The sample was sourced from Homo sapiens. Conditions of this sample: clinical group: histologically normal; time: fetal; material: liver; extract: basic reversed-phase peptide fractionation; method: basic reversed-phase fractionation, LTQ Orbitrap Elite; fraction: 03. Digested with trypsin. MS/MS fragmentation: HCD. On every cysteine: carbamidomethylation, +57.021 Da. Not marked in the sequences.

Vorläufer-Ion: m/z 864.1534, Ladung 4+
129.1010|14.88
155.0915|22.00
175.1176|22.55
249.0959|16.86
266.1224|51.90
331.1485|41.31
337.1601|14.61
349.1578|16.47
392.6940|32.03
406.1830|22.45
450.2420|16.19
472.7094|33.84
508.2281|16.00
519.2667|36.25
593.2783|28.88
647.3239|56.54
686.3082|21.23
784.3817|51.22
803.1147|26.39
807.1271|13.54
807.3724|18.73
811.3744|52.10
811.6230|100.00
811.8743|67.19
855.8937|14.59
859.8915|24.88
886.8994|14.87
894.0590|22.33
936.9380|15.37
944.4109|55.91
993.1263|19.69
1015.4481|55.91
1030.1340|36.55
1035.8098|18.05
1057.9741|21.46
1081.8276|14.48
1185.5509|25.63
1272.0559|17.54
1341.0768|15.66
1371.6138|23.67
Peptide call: NPHQALLHTANRPEDECVGEGLACHQLCAR
Confidence in the match: high, 90%
PTMs: only the fixed ones
Calculated monoisotopic mass: 3452.5885 Da
Error: -1.1 ppm
Bonds covered: 14 of 29
Species: Homo sapiens
Peak assignments:
* 175.1176 = y1
* 266.1224 = HQ internal
* 331.1485 = b3-H2O
* 337.1601 = HQA internal
* 349.1578 = b3
* 392.6940 = y6^2
* 406.1830 = y3
* 450.2420 = HQAL internal
* 472.7094 = y7^2
* 508.2281 = y8^2
* 519.2667 = y4
* 593.2783 = y10^2
* 647.3239 = y5
* 686.3082 = y12^2
* 784.3817 = y6
* 811.3744 = y28^4
* 811.6230 = y28^4 M+1
* 811.8743 = y28^4 M+2
* 859.8915 = parent-NH3^4
* 894.0590 = y23^3
* 944.4109 = y7
* 993.1263 = y26^3
* 1015.4481 = y8
* 1035.8098 = y27^3
* 1185.5509 = y10
* 1272.0559 = y22^2
* 1371.6138 = y12